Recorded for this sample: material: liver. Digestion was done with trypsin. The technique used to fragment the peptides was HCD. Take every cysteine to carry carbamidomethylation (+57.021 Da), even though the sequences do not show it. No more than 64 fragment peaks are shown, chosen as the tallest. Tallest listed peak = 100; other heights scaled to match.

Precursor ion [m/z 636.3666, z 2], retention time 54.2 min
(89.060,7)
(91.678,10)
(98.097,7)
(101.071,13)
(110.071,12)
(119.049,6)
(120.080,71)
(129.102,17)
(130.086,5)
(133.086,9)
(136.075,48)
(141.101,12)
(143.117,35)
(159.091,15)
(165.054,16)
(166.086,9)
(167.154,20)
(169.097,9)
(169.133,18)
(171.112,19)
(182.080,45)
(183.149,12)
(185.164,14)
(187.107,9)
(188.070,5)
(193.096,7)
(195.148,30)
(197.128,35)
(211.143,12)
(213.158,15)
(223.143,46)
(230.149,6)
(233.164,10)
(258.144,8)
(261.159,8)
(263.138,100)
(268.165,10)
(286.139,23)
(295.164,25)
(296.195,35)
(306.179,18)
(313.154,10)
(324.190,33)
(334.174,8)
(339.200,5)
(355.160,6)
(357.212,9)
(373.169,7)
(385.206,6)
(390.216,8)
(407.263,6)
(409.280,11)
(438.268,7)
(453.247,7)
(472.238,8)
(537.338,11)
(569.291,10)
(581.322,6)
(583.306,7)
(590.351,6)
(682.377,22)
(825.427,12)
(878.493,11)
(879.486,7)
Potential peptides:
1) VADVSPIPVVLY - 0.99
PTMs: none
Calculated monoisotopic mass: 1270.7173 Da
Error: +1.1 ppm
Explained intensity: 32%
Cleavages seen: 9 of 11
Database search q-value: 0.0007
Neutral mass: 1270.719 Da
Order taken from the database: V1-A2, P8-V9
Labelled peaks:
* 136.08 = Imm-Y
* 143.12 = a2
* 171.11 = b2
* 182.08 = y1
* 258.14 = a3
* 286.14 = b3
* 295.16 = y2
* 296.20 = internal PVV
* 357.21 = a4
* 373.17 = internal ADVS
* 385.21 = b4
* 407.26 = internal PIPV
* 409.28 = internal IPVV
* 472.24 = b5
* 569.29 = b6
* 590.35 = y5
* 682.38 = b7
* 878.49 = b9